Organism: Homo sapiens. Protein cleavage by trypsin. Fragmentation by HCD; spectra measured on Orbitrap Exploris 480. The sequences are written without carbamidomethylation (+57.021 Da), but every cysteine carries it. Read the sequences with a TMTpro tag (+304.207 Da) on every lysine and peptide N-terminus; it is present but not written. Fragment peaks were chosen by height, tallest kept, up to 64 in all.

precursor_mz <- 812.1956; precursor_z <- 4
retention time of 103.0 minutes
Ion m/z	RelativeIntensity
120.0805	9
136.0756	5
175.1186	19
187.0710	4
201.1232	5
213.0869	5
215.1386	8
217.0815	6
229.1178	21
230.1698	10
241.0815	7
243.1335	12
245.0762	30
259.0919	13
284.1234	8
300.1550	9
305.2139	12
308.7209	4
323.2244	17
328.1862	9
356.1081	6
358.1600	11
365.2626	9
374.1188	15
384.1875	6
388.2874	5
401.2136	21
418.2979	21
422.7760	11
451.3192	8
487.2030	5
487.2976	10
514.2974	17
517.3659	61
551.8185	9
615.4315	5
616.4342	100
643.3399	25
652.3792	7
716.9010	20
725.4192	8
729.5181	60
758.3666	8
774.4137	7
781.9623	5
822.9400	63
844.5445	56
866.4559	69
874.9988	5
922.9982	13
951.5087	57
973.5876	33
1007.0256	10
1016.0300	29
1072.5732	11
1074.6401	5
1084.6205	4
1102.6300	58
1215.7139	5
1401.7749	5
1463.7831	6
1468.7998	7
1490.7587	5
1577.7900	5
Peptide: LVVLDEELEGISPDELKDELPER
Certainty: almost certain
Alternatives: none
PTMs: only the fixed ones; Elemental formula: C131[13C]14H239N29[15N]4O49; Calculated mass: 3244.7575 Da; Precursor error: -1.3 ppm; Cleavages seen: 20 of 22; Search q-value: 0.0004; From protein: Glia maturation factor beta (GMFB, P60983); Position in protein: 42-64
Annotation: 175.12 = y1; 401.21 = y3; 514.30 = y4; 643.34 = y5; 758.37 = y6; 652.38 = y8^2; 716.90 = y9^2; 774.41 = y10^2; 822.94 = y11^2; 866.46 = y12^2; 923.00 = y13^2; 951.51 = y14^2; 1016.03 = y15^2; 1072.57 = y16^2; 418.30 = b1; 517.37 = b2; 616.43 = b3; 729.52 = b4; 844.54 = b5; 973.59 = b6; 1102.63 = b7; 1215.71 = b8; 1401.77 = b10; 384.19 = y3-17; 1007.03 = y15-18^2; 1084.62 = b7-18; 1074.64 = a7; 187.07 = int. EG; 201.12 = int. IS; 213.09 = int. PD; 215.14 = int. EL-28; 217.08 = int. DE-28; 229.12 = int. LD; 241.08 = int. EE-18; 243.13 = int. EL; 245.08 = int. DE; 259.09 = int. EE; 300.16 = int. LEG; 328.19 = int. VLD; 356.11 = int. DEE-18; 358.16 = int. LDE; 374.12 = int. DEE; 487.20 = int. LDEE; 305.21 = cleaved tag